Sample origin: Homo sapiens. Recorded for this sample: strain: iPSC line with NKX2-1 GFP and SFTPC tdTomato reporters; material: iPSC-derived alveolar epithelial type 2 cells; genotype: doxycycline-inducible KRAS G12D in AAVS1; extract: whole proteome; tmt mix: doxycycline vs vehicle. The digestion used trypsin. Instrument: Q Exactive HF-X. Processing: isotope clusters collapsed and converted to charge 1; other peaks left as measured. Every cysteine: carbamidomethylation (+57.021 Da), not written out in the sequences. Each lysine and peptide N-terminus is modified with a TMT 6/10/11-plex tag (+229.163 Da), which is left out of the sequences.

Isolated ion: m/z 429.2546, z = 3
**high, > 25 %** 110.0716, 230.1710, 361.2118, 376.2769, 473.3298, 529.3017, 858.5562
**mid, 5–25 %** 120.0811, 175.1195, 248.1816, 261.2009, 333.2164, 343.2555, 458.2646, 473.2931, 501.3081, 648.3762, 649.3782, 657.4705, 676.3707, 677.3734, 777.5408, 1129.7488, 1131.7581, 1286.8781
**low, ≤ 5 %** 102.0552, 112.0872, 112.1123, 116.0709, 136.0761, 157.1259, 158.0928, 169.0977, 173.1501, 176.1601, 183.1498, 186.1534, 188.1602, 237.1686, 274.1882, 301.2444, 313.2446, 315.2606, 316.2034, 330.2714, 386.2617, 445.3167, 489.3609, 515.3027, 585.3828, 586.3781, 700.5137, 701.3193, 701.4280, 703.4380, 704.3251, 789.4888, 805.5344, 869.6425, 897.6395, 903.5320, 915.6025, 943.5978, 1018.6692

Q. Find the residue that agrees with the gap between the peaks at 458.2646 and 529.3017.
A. Gap: 71.0371 | Match: alanine (A) | Residue mass: 71.0371

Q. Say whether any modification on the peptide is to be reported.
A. None to report.

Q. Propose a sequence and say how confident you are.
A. MPAFHPK 0.98

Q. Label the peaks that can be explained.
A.
110.0716 immonium H
230.1710 whole tag
473.3298 y2
529.3017 b3
376.2769 y1
361.2118 b1
120.0811 immonium F
333.2164 a1
501.3081 a3
648.3762 a4
676.3707 b4
458.2646 b2
237.1686 y2 2+
169.0977 internal PA